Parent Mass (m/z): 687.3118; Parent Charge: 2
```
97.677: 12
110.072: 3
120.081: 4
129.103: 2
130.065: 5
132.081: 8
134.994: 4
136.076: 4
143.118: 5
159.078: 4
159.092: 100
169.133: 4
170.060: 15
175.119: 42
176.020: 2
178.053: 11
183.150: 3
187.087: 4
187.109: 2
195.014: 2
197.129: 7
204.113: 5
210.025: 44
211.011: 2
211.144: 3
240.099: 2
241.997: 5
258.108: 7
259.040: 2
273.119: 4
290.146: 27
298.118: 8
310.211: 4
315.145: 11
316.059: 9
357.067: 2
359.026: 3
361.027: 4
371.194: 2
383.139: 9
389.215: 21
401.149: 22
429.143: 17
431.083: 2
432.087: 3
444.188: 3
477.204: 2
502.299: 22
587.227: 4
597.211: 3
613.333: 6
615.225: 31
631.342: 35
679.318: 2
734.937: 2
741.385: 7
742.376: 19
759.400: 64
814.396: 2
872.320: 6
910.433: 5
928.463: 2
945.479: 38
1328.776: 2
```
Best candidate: C[Pyro-carbamidomethyl]DGLWQELVDR
Posterior probability: 75%
Alternative assignments: something unlisted [25%]
Measured neutral mass: 1372.609 Da
Peaks accounted for: [(159.09, "imm. W"), (175.12, "y1"), (240.10, "QE-H2O internal"), (258.11, "QE internal"), (259.04, "b2"), (273.12, "y2-NH3"), (290.15, "y2"), (315.15, "WQ internal"), (316.06, "b3"), (371.19, "y6-H2O 2+"), (389.22, "y3"), (401.15, "a4"), (429.14, "b4"), (444.19, "WQE internal"), (502.30, "y4"), (587.23, "a5"), (597.21, "b5-H2O"), (613.33, "y5-H2O"), (615.23, "b5"), (631.34, "y5"), (741.39, "y6-H2O"), (742.38, "y6-NH3"), (759.40, "y6"), (872.32, "b7"), (945.48, "y7")]

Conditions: Species listed for the study: Leishmania tarentolae and Trypanosoma cruzi cruzi. Peptides were produced with trypsin as the protease. Acquisition details: instrument Q Exactive, fragmentation HCD.